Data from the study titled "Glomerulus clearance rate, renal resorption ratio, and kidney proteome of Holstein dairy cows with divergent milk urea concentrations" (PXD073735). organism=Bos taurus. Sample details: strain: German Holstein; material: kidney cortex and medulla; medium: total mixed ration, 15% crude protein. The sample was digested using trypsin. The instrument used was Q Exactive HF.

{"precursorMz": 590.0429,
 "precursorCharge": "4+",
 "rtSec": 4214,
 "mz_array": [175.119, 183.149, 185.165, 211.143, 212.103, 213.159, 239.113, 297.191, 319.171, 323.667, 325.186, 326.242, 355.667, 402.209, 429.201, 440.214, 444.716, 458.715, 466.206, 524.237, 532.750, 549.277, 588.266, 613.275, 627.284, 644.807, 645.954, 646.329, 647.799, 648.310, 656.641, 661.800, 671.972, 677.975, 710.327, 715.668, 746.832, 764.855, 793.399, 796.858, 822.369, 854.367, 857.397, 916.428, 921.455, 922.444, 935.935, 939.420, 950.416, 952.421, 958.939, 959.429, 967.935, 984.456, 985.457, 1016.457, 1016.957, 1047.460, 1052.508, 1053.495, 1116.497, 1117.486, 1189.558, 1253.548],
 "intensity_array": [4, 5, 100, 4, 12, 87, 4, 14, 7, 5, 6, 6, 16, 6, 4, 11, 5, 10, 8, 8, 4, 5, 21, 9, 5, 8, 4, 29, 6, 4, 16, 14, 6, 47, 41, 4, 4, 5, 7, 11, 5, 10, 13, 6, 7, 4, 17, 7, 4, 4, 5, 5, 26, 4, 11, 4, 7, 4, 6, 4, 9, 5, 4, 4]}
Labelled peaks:
175.119	y1
319.171	y3
466.206	y4
613.275	y5
710.327	y6
355.667	y6++
857.397	y7
429.201	y7++
985.457	y8
1116.497	y9
1253.548	y10
627.284	y10++
796.858	y13++
854.367	y14++
939.420	y16++
967.935	y17++
1016.457	y18++
677.975	y18+++
715.668	y19+++
213.159	b2
326.242	b3
402.209	y4-CH4SO
549.277	y5-CH4SO
646.329	y6-CH4SO
323.667	y6-CH4SO++
793.399	y7-CH4SO
921.455	y8-CH4SO
1189.558	y10-CH4SO
764.855	y13-CH4SO++
822.369	y14-CH4SO++
935.935	y17-CH4SO++
959.429	y17-NH3++
984.456	y18-CH4SO++
185.165	a2
183.149	LP-CO internal
211.143	LP internal
212.103	PGG internal
239.113	TH internal
325.186	LPGG internal
440.214	PGGID internal
1016.957	y18++ iso1
Top hit: LVLPGGIDTHTHMQFPFM[+15.9949]GSR
Match probability: 0.99
PTMs: oxidation on M18; Monoisotopic mass: 2356.1456 Da; Intensity explained: 78%; Backbone bonds with an ion: 15 of 20; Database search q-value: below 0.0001; From protein: Dihydropyrimidinase (DPYS, E1BFN6); Protein positions: 95-115; Order not fixed by the main ion series: L1-V2, G6-I7, T9-T11, G19-S20